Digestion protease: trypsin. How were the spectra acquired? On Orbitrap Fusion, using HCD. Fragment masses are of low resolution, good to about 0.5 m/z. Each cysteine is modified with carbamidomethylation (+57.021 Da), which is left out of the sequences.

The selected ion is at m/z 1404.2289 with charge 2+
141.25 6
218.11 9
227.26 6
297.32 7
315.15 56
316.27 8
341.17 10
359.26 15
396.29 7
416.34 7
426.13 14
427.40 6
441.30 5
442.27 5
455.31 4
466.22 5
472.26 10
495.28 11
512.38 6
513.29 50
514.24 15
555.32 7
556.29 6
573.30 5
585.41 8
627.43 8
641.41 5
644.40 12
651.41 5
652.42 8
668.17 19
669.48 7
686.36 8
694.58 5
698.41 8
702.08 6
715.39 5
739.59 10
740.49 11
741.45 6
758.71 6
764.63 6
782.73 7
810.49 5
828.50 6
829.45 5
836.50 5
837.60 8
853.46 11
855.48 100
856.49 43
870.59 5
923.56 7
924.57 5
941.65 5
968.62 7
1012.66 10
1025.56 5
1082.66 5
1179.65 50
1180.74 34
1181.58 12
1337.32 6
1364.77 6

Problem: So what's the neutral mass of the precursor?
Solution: It comes to 2806.443 Da, via (m/z − 1.00728) × 2.

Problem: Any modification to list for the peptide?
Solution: No, none.

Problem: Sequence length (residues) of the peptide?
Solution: It has 30 residues.

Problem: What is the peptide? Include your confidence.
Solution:
1. LLNMLTLAAASDQTGGAPGGLPGGMPTPAK (prob. 99%)

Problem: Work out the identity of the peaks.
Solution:
| m/z | ion |
|---|---|
| 218.11 | y2+ |
| 227.26 | b2+ |
| 315.15 | y3+ |
| 341.17 | b3+ |
| 416.34 | y4+ |
| 455.31 | b4-NH3+ |
| 472.26 | b4+ |
| 495.28 | y5-H2O+ |
| 513.29 | y5+ |
| 514.24 | y5+ isotope |
| 585.41 | b5+ |
| 627.43 | y6-NH3+ |
| 644.40 | y6+ |
| 669.48 | b6-NH3+ |
| 686.36 | b6+ |
| 740.49 | y8-H2O+ |
| 853.46 | b8-NH3+ |
| 855.48 | y9+ |
| 856.49 | y9+ isotope |
| 870.59 | b8+ |
| 923.56 | b9-H2O+ |
| 941.65 | b9+ |
| 968.62 | y10+ |
| 1012.66 | b10+ |
| 1025.56 | y11+ |
| 1179.65 | y13+ |
| 1180.74 | y13+ isotope |
| 1364.77 | y16+ |